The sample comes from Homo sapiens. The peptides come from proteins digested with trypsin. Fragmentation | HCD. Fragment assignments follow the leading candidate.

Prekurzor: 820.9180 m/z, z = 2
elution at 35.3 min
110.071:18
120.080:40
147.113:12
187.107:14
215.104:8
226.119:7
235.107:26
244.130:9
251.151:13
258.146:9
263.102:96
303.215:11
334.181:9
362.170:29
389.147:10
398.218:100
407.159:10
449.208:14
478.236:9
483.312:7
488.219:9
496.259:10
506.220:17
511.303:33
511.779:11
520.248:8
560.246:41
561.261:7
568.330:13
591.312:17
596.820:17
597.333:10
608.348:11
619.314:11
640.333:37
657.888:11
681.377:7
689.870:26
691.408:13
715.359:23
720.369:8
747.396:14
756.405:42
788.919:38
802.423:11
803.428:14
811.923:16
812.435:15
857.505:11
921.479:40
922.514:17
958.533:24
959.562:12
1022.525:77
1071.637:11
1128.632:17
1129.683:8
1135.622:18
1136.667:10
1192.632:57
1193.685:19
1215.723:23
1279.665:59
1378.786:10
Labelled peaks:
147.113 y1
303.215 y2
921.479 y7
1022.525 y8
1135.622 y9
1192.632 y10
596.820 y10^2
1279.665 y11
640.333 y11^2
689.870 y12^2
747.396 y13^2
263.102 b2
362.170 b3
449.208 b4
506.220 b5
619.314 b6
802.423 y6-18
958.533 y8-64
1128.632 y10-64
488.219 b5-18
235.107 a2
334.181 a3
591.312 a6
788.919 parent-64^2
811.923 parent-18^2
187.107 internal VS
215.104 internal DV
226.119 internal VSG-18
244.130 internal VSG
258.146 internal SGL
120.080 F immonium
Best candidate: FDVSGLTTEQM[+15.9949]LRK
Assignment confidence: almost certain, 99%
Next best: none
Modifications: oxidation on M11 | Molecular formula: C70H117N19O24S | Calculated mass: 1639.8240 Da | Backbone bonds with an ion: 9 of 13 | Species: Homo sapiens | Residues the ladder does not order: T8-L12